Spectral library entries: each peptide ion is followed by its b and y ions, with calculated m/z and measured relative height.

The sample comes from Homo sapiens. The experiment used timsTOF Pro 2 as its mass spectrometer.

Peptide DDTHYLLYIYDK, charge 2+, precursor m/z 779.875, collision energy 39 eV
262.14 59 y2
425.20 69 y3
469.17 100 b4
538.29 69 y4
632.23 84 b5
701.35 48 y5
745.32 66 b6
814.43 50 y6
858.40 97 b7
927.52 71 y7
1021.46 86 b8
1090.58 52 y8
1134.55 59 b9
1297.61 27 b10

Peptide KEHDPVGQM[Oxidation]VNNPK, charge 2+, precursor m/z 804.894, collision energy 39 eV
395.20 100 b3
510.23 31 b4
706.35 81 b6
891.43 70 b8
1214.58 56 y11
1251.58 52 b11

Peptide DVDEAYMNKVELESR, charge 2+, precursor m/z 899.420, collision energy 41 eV
330.13 24 b3
459.17 48 b4
504.28 59 y4
530.21 100 b5
693.27 55 b6
732.39 35 y6
824.31 62 b7
860.48 55 y7
974.53 54 y8
1105.57 40 y9
1268.63 48 y10
1339.67 12 y11
1583.74 27 y13